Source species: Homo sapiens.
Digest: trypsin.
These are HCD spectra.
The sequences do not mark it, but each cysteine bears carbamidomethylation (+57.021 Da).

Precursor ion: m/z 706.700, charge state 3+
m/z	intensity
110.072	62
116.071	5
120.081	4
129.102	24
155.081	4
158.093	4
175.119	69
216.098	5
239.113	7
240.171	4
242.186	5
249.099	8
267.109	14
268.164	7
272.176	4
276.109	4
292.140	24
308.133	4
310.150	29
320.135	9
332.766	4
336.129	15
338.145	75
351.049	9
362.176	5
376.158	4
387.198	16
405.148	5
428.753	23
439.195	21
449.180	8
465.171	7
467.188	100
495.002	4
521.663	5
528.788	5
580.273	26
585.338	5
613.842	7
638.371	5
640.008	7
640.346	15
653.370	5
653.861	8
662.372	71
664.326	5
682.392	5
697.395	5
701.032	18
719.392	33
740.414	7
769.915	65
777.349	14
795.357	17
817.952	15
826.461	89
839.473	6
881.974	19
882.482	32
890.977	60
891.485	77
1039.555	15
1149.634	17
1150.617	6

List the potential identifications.
[Acetyl]-GTHELTNPGIAEVTIRPDR
Match confidence: confident

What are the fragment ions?
H immonium 110.07
int(PG) 155.08
y(1)-17 158.09
y(1) 175.12
int(TN) 216.10
int(TH) 239.11
int(HE-18) 249.10
int(HE) 267.11
int(PGI) 268.16
a(3) 310.15
b(3)-18 320.14
b(3) 338.15
y(3) 387.20
y(7)(2+) 428.75
a(4) 439.20
b(4)-18 449.18
b(4) 467.19
y(9)(2+) 528.79
b(5) 580.27
y(10)(2+) 585.34
y(11)(2+) 613.84
y(5)-18 638.37
y(17)(3+) 640.01
y(17)(3+) M+1 640.35
y(12)-18(2+) 653.37
y(12)-17(2+) 653.86
y(12)(2+) 662.37
precursor-17(3+) 701.03
y(13)(2+) 719.39
y(6)-17 740.41
y(14)(2+) 769.92
b(7)-18 777.35
b(7) 795.36
y(15)-17(2+) 817.95
y(15)(2+) 826.46
y(7)-17 839.47
y(16)-18(2+) 881.97
y(16)-18(2+) M+1 882.48
y(16)(2+) 890.98
y(16)(2+) M+1 891.49
y(9)-17 1039.56